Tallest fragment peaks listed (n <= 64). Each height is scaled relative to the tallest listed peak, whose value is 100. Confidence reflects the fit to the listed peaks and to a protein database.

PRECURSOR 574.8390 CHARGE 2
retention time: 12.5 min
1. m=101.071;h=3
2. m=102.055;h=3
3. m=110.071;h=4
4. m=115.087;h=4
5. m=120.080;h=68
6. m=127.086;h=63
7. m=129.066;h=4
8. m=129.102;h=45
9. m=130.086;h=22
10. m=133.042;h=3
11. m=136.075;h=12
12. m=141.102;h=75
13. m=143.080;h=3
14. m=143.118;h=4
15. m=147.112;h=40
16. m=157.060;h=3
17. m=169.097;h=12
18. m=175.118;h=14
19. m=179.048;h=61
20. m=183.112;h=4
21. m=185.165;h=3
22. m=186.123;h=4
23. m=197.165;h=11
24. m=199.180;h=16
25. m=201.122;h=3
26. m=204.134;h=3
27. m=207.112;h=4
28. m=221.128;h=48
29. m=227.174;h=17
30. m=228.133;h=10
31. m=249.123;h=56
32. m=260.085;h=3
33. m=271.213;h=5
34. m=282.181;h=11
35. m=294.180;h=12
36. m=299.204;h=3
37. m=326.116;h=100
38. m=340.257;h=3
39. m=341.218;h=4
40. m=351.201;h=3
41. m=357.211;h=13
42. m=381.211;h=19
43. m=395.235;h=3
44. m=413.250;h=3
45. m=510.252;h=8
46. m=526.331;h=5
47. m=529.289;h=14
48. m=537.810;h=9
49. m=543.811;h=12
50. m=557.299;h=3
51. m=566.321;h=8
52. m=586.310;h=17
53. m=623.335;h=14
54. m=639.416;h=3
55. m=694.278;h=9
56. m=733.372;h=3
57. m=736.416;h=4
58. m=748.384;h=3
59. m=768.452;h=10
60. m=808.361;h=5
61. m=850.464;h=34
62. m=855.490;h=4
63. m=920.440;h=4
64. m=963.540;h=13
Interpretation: K(+57.02)LNILESFK
Match confidence: low, 55%
Could also be: (+57.02)-KLNILESFK [very low, 35%]
These differ only in where the modification sits.
Identified fragments under the best match: 102.055 is imm. E | 120.080 is imm. F | 129.102 is y_1-H2O+ | 130.086 is y_1-NH3+ | 147.112 is y_1+ | 271.213 is a_2+ | 282.181 is b_2-NH3+ | 294.180 is y_2+ | 299.204 is b_2+ | 341.218 is internal LNI | 381.211 is y_3+ | 395.235 is b_3-H2O+ | 413.250 is b_3+ | 510.252 is y_4+ | 526.331 is b_4+ | 566.321 is precursor-NH3++ | 623.335 is y_5+ | 639.416 is b_5+ | 736.416 is y_6+ | 768.452 is b_6+ | 850.464 is y_7+ | 855.490 is b_7+ | 963.540 is y_8+

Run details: Organisms in this study: Dictyostelium discoideum and Salmonella enterica subsp. enterica serovar Typhimurium str. 14028S. The digesting enzyme was trypsin. Data were collected with HCD fragmentation on Q Exactive.